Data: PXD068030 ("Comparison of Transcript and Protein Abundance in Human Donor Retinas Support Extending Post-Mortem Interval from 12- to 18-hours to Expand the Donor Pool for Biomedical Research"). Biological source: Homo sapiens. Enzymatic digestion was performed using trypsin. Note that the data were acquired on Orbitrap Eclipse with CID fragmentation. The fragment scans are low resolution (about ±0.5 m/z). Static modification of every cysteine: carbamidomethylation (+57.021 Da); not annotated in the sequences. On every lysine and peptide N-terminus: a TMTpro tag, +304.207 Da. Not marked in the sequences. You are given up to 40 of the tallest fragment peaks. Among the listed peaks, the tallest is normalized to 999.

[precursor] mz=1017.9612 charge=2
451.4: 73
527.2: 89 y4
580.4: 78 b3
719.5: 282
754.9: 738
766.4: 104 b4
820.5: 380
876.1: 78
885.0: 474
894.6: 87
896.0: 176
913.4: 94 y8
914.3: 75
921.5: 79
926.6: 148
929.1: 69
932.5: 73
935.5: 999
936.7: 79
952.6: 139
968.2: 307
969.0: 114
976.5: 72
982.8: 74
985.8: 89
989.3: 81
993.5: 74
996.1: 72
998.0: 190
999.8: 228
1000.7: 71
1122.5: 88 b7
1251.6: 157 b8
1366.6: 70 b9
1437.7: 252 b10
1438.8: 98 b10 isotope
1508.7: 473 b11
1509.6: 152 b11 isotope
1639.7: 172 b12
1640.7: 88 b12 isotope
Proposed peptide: GSMWDQLEDAAMETF [99%]
Error: +2.1 ppm
Matched intensity: 26%
Bonds covered: 8 of 14
Neutral mass: 2033.908 Da
Peptide ends: one end was not made by the enzyme
Order taken from the database: G1-M3, D5-L7, E13-F15